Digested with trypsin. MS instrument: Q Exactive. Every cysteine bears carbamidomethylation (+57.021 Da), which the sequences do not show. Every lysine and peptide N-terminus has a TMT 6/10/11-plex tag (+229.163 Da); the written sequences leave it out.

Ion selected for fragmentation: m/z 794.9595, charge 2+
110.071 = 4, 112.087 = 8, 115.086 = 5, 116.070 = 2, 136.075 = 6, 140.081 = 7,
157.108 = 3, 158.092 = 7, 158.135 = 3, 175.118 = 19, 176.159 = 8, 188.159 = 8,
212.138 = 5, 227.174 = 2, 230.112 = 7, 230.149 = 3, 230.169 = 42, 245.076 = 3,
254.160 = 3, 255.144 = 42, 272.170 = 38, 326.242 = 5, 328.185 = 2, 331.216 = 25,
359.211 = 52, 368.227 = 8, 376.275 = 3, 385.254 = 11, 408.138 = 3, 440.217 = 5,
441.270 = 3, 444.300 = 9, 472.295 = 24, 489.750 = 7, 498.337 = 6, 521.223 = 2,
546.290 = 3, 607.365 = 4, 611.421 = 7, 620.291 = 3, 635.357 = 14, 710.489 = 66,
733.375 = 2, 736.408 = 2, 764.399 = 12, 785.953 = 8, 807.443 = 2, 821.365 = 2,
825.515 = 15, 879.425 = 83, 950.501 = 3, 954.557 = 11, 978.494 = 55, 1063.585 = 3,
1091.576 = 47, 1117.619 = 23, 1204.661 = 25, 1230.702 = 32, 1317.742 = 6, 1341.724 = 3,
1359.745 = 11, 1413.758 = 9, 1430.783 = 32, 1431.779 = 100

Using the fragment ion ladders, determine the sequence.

With a charge of 2+, the precursor at m/z 794.9595 amounts to 1587.904 Da as a neutral molecule.

y fragments, read from the C-terminus, starting with one water and one proton (19.018):
y1 175.118: +156.100 = R
y2 272.170: +97.052 = P
y3 385.254: +113.084 = L/I
y4 498.337: +113.083 = L/I
y5 611.421: +113.084 = L/I
y6 710.489: +99.068 = V
y7 825.515: +115.026 = D
y8 954.557: +129.042 = E
y9 1117.619: +163.062 = Y
y10 1230.702: +113.083 = L/I
Gap between the last y ion and the whole peptide (MH+): 358.21 = E with the terminal +229.16

b ladder, starting at 1.007 for a proton, read from the N-terminus:
b1 359.211: +358.204 = E with the terminal +229.16
b2 472.295: +113.084 = L/I
b3 635.357: +163.062 = Y
b4 764.399: +129.042 = E
b5 879.425: +115.026 = D
b6 978.494: +99.069 = V
b7 1091.576: +113.082 = L/I
b8 1204.661: +113.085 = L/I
b9 1317.742: +113.081 = L/I
Spacing between the final b ion and MH+ minus water: 253.16 = a mass that would fit P + R

The matched sequence, ELYEDVLLLPR, has a theoretical mass of 1587.907 Da. Caveat: nothing in these steps tells L from I.

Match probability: 99%
Marked peaks: 112.09 (Imm-R-NH3); 136.08 (Imm-Y); 157.11 (y1-H2O); 158.09 (y1-NH3); 175.12 (y1); 227.17 (LL internal); 230.17 (cleaved tag); 245.08 (ED internal); 254.16 (y2-H2O); 255.14 (y2-NH3); 272.17 (y2); 326.24 (VLL internal); 328.19 (DVL internal); 331.22 (a1); 359.21 (b1); 368.23 (y3-NH3); 385.25 (y3); 408.14 (YED internal); 441.27 (DVLL internal); 444.30 (a2); 472.30 (b2); 498.34 (y4); 521.22 (LYED internal); 607.37 (a3); 611.42 (y5); 635.36 (b3); 710.49 (y6); 736.41 (a4); 764.40 (b4); 785.95 (p-H2O++); 825.52 (y7); 879.43 (b5); 950.50 (a6); 954.56 (y8); 978.49 (b6); 1063.59 (a7); 1091.58 (b7); 1117.62 (y9); 1204.66 (b8); 1230.70 (y10); 1317.74 (b9)